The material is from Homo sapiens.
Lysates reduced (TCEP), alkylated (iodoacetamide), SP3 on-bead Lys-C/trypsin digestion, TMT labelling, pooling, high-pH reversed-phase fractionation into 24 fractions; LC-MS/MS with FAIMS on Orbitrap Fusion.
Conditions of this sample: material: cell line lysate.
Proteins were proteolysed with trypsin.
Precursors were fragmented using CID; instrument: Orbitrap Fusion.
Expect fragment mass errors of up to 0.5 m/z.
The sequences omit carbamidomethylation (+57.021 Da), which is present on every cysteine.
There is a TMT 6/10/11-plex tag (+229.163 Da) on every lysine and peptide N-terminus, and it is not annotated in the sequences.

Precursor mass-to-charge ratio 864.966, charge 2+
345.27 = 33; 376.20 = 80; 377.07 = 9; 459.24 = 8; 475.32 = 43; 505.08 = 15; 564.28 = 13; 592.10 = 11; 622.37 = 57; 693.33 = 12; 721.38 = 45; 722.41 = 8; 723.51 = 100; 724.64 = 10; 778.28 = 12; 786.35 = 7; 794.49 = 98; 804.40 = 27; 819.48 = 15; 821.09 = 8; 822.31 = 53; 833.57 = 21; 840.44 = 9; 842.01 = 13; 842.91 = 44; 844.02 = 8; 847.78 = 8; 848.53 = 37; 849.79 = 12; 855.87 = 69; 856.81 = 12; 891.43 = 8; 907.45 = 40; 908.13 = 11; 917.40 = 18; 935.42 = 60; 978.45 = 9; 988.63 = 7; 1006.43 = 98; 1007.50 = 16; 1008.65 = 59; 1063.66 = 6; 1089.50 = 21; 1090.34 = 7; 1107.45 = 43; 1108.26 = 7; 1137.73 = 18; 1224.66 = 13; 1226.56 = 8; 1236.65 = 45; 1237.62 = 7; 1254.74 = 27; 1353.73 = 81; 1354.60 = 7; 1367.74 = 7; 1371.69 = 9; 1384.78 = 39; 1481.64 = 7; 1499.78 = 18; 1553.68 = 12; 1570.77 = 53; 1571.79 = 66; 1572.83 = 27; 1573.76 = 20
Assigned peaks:
- 376.20: y1+ +K
- 475.32: y2+ +V
- 622.37: y3+ +F
- 723.51: y4+ +T
- 794.49: y5+ +A
- 907.45: y6+ +L
- 1008.65: y7+ +T
- 1137.73: y8+ +E
- 1224.66: y9+ +S
- 1384.78: y10+ +C
- 345.27: b1+ +D
- 592.10: b3+ +CS
- 721.38: b4+ +E
- 822.31: b5+ +T
- 935.42: b6+ +L
- 1006.43: b7+ +A
- 1107.45: b8+ +T
- 1254.74: b9+ +F
- 1353.73: b10+ +V
- 1367.74: y10-NH3+
- 804.40: b5-H2O+
- 917.40: b6-H2O+
- 988.63: b7-H2O+
- 1089.50: b8-H2O+
- 1236.65: b9-H2O+
- 564.28: a3+
- 693.33: a4+
- 978.45: a7+
- 1226.56: a9+
- 505.08: b2+ or y7++
- 855.87: precursor-H2O++
- 377.07: y1+ 13C
- 722.41: b4+ 13C
- 724.64: y4+ 13C
- 1007.50: b7+ 13C
- 1090.34: b8-H2O+ 13C
- 1108.26: b8+ 13C
- 1237.62: b9-H2O+ 13C
- 1354.60: b10+ 13C
Hits:
* DCSETLATFVK [99%]
Calculated monoisotopic mass: 1727.9170 Da; Matched intensity: 74%; Backbone bonds with an ion: 10 of 10; Protein's organism: Homo sapiens